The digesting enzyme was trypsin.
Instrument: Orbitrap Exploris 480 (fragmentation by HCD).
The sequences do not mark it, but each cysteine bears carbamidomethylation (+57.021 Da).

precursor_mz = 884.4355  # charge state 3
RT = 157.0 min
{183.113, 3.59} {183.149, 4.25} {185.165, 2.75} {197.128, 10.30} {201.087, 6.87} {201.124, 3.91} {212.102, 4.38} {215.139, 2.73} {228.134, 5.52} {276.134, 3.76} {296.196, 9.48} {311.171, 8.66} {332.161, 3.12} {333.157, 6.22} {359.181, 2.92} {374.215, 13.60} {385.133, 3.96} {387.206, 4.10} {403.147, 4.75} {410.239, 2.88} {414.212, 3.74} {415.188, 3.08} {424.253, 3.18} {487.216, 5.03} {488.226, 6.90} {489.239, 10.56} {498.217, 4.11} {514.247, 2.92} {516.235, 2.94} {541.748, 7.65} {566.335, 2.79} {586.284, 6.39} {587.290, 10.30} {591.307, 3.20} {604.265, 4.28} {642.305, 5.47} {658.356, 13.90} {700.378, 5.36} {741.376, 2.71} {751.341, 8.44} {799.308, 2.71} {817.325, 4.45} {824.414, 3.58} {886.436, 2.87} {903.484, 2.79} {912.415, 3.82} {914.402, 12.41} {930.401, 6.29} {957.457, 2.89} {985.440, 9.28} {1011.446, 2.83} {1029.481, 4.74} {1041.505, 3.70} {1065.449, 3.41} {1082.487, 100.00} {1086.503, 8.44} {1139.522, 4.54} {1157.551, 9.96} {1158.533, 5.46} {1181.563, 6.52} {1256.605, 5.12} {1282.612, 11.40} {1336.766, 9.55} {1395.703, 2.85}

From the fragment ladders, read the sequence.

Precursor record: m/z 884.4355 | charge 3+ | neutral mass 2650.285 Da.

From the C-terminus, the y series, with water plus one proton (19.018) as its origin:
y? 374.215: +355.197 = residues left unassigned
y? 489.239: +115.024 = D
y? 604.265: +115.026 = D
y? 751.341: +147.076 = F
y? 914.402: +163.061 = Y
y? 985.440: +71.038 = A
y? 1082.487: +97.047 = P
y? 1181.563: +99.076 = V
y? 1282.612: +101.049 = T
y? 1395.703: +113.091 = L/I
Subtracting the last y ion from MH+: 1255.59 = residues left unassigned

b series | from N-terminus | start H+ (1.007):
b2 201.087: +200.080 = a gap that could be A + E
b4 403.147: +202.060 = a gap that could be A + M, or D + S
b5 516.235: +113.088 = L/I
b? 817.325: +301.090 = a gap that could be D + W
b? 930.401: +113.076 = L/I
b? 1029.481: +99.080 = V
b? 1086.503: +57.022 = G
b? 1157.551: +71.048 = A
b? 1256.605: +99.054 = V

So far the sequence reads [200.080][202.060]L[301.090]LVGAVLTVPAYFDD[355.197], with masses in place of the unread parts. L stands for leucine or isoleucine, which have the same mass.

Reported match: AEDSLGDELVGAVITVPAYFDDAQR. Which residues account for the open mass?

200.080 = AE (calculated 200.080)
202.060 = DS (calculated 202.059)
301.090 = GDE (calculated 301.091)
355.197 = AQR (calculated 355.197)
The peptide's calculated mass is 2650.276 Da.

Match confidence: very high, 99%
Annotation: 374.215 y3 | 489.239 y4 | 604.265 y5 | 751.341 y6 | 914.402 y7 | 985.440 y8 | 1082.487 y9 | 541.748 y9^2 | 1181.563 y10 | 1282.612 y11 | 1395.703 y12 | 201.087 b2 | 403.147 b4 | 516.235 b5 | 817.325 b8 | 930.401 b9 | 1029.481 b10 | 1086.503 b11 | 1157.551 b12 | 1256.605 b13 | 1065.449 y9-NH3 | 385.133 b4-H2O | 498.217 b5-H2O | 799.308 b8-H2O | 1011.446 b10-H2O | 1139.522 b12-H2O | 183.113 internal-SL-H2O | 197.128 internal-VP | 201.124 internal-SL | 215.139 internal-IT | 228.134 internal-VGA | 332.161 internal-PAY